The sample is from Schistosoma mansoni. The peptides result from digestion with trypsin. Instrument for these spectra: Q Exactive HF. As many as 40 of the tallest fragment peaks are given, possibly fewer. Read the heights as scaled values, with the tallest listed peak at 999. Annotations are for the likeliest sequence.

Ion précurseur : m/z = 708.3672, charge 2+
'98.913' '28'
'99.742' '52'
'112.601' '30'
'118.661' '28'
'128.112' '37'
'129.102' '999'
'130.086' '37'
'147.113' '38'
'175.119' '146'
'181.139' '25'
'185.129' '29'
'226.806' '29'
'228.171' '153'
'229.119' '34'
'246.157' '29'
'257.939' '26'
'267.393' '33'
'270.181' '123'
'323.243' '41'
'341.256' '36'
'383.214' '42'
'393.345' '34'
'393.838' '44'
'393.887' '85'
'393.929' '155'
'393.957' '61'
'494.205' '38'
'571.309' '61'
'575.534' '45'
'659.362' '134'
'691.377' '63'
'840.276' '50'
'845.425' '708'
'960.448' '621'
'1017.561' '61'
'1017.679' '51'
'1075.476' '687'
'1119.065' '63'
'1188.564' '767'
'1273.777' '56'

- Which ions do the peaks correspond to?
  175.12 -> y1 +R, 246.16 -> y2 +A, 383.21 -> y3 +H, 659.36 -> y5 +YI, 845.43 -> y7 +GE, 960.45 -> y8 +N(+0.98), 1075.48 -> y9 +D, 1188.56 -> y10 +L, 228.17 -> b2 +VK, 341.26 -> b3 +L, 571.31 -> b5 +DN(+0.98), 323.24 -> b3-H2O, 229.12 -> int(LD)

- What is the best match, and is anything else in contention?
  VKLDN(+0.98)GEYIHAR 99%

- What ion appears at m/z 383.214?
  m/z 383.214 is labelled y3, which refers to the last 3 residues (HAR), charge 1+.